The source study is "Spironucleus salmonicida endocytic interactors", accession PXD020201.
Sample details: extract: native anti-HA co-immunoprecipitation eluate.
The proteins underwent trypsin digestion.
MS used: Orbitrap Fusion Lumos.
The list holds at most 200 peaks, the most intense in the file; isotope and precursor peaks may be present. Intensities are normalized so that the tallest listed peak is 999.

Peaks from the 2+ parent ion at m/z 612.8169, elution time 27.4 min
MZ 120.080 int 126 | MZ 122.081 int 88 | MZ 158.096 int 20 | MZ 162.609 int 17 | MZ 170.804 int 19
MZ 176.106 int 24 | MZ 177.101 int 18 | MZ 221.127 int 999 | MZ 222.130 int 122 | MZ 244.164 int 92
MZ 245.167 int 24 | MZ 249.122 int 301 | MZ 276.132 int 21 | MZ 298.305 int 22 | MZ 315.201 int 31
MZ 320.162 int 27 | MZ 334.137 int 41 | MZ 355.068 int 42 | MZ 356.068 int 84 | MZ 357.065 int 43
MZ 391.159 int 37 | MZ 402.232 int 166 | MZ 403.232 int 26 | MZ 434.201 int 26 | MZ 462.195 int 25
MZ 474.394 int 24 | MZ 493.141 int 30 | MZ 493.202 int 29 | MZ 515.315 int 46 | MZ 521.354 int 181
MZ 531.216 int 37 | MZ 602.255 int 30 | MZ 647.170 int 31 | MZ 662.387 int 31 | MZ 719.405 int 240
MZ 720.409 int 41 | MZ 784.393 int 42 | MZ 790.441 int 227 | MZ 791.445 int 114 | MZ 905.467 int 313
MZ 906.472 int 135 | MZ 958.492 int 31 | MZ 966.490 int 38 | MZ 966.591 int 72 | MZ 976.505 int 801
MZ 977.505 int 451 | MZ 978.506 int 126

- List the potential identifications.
  TFADAGFISAPK, probability 99%

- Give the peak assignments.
  221.127	a2
976.505	y10
977.505	y10 M+1
905.467	y9
249.122	b2
719.405	y7
790.441	y8
402.232	y4
906.472	y9 M+1
120.080	immonium F
978.506	y10 M+2
222.130	a2 M+1
791.445	y8 M+1
244.164	y2
515.315	y5
334.137	internal FAD
720.409	y7 M+1
391.159	internal DAGF
958.492	y10-H2O
662.387	y6
315.201	y3
320.162	b3
403.232	y4 M+1
245.167	y2 M+1
276.132	internal AGF

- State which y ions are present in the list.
  y2, y3, y4, y5, y6, y7, y8, y9 and y10.

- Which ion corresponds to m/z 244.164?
  Ion y2 is the peak at m/z 244.164: the last 2 residues (PK), charge 1+.

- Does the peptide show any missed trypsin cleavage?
  Zero.